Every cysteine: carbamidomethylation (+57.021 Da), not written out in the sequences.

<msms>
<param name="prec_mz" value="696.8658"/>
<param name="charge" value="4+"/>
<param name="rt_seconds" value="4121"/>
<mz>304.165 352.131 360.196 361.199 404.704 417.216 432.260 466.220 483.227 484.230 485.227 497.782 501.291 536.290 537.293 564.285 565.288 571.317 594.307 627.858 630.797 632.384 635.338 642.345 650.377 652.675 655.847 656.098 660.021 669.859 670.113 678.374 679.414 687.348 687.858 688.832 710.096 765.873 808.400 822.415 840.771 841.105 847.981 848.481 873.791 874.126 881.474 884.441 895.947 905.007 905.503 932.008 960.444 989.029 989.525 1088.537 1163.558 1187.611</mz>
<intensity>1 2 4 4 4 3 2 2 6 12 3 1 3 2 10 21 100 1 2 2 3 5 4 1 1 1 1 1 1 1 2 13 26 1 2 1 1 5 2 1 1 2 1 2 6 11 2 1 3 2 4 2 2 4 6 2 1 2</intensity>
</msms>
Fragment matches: 808.400: y7+, 404.704: y7++, 765.873: y14++, 822.415: y15++ +L, 895.947: y16++ +F, 881.474: b9+, 497.782: b10++ +I, 571.317: b11++ +F, 627.858: b12++ +L, 932.008: b18++, 989.029: b19++ +N, 840.771: b24+++, 873.791: b25+++ +V, 432.260: y4-H2O+, 841.105: b24+++ iso1, 874.126: b25+++ iso1, 989.525: b19++ iso1
Matches:
* GVVKPGDEVIFLPTHTTANPCTGKVF	90%
Precursor mass error: +0.9 ppm
Share of listed intensity explained: 17%
Bonds covered: 8 of 25
Neutral mass: 2783.434 Da
Stretches of unproven order: G1-V9, P13-A18, P20-K24

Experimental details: The sample was taken from Chlamydomonas reinhardtii. Sample details: run type: fraction series; strain: UTEX 90; material: whole-cell native extract; treatment: DSSO crosslinking (0.5 mM, 1 hour); extract: size exclusion chromatography fraction of native extract; fraction: SEC fraction 14. Digestion: chymotrypsin. Setup: Orbitrap Fusion Lumos, CID.